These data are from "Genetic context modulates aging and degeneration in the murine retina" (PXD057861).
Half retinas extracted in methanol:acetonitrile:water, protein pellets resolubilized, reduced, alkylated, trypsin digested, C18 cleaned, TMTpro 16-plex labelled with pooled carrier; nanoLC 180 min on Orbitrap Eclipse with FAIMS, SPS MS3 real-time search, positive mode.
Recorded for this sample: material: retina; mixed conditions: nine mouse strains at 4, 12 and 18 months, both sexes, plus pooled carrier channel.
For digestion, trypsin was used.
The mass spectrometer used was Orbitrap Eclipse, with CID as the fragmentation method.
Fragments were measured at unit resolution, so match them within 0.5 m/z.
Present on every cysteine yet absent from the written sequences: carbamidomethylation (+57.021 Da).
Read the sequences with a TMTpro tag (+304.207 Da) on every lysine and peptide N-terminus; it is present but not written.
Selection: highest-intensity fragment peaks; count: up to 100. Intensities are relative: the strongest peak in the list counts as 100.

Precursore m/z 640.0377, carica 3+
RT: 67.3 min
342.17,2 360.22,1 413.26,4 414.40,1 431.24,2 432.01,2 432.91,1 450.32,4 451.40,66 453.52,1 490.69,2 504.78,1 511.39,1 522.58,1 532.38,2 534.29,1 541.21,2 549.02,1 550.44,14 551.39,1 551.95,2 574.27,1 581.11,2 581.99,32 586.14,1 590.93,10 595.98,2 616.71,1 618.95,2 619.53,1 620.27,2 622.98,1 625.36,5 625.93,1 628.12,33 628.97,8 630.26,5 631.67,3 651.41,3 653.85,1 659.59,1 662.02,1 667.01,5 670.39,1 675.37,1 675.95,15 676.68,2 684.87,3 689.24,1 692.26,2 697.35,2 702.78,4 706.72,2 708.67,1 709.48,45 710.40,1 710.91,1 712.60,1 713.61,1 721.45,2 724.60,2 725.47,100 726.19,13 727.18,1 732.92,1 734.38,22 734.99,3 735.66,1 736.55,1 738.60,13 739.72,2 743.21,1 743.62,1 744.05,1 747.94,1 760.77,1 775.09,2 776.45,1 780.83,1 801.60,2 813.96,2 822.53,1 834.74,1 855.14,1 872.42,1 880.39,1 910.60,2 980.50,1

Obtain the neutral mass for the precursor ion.
Computed: 1917.091 Da. Method: (m/z − 1.00728) × 3.

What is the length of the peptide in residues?
13 residues in total.

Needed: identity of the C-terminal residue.
Residue: lysine (K).

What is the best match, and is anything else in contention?
TDSITTGTVSTVK
Confidence in the match: 0.99

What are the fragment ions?
451.40 (y1) | 550.44 (y2) | 651.41 (y3) | 738.60 (y4) | 684.87 (b11++) | 734.38 (b12++) | 581.99 (b9-H2O++) | 625.36 (b10-H2O++) | 675.95 (b11-H2O++) | 725.47 (b12-H2O++) | 551.39 (y2 isotope) | 739.72 (y4 isotope)

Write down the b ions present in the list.
b11 and b12.

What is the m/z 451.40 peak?
The ion observed at m/z 451.40 is y1. It represents the last residue (K), charge 1+.